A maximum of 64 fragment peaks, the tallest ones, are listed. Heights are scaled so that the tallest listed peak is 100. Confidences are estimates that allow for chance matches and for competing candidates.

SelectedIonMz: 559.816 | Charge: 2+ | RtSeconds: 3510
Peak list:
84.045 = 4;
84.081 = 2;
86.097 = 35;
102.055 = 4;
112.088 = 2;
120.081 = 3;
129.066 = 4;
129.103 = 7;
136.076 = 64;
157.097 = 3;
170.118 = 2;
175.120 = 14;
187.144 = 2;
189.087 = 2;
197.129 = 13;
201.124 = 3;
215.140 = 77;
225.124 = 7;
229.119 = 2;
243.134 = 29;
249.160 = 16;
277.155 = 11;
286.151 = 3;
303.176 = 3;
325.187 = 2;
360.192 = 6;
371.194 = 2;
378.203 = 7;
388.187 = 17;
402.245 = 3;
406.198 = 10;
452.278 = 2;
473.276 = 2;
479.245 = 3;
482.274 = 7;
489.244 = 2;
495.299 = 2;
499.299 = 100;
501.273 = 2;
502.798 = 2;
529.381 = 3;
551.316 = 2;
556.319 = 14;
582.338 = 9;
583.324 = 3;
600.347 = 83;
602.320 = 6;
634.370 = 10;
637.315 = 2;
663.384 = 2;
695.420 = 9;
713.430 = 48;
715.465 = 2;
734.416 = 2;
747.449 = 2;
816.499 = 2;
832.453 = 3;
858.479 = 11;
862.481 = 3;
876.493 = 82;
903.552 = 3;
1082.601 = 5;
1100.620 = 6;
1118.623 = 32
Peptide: EIYLTPVQR (confidence 99%)
Mods: none
Elemental formula: C51H83N13O15
From protein: C-Jun-amino-terminal kinase-interacting protein 1 (MAPK8IP1, Q9UQF2)
Protein positions: 280-288
Organism: Homo sapiens
Precursor neutral mass: 1117.617 Da
Residues the ladder does not order: none
Peak identities:
175.120,y1
303.176,y2
402.245,y3
499.299,y4
600.347,y5
713.430,y6
876.493,y7
495.299,y8++
243.134,b2
406.198,b3
286.151,y2-NH3
482.274,y4-NH3
582.338,y5-H2O
583.324,y5-NH3
695.420,y6-H2O
858.479,y7-H2O
225.124,b2-H2O
388.187,b3-H2O
501.273,b4-H2O
602.320,b5-H2O
102.055,a1
215.140,a2
378.203,a3
1118.623,p
197.129,int. PV
249.160,int. IY-CO
277.155,int. IY
325.187,int. PVQ
84.045,imm(E-H2O)
86.097,imm(L/I)
112.088,imm(R-NH3)
136.076,imm(Y)

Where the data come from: The material is from Homo sapiens. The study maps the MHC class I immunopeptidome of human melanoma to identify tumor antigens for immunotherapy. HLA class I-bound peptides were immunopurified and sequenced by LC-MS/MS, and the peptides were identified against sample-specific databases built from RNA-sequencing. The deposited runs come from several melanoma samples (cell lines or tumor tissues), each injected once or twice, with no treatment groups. Experimental condition: extract: MHC class I immunoprecipitated peptides. Protease digestion: not performed. Instrument for these spectra: orbitrap.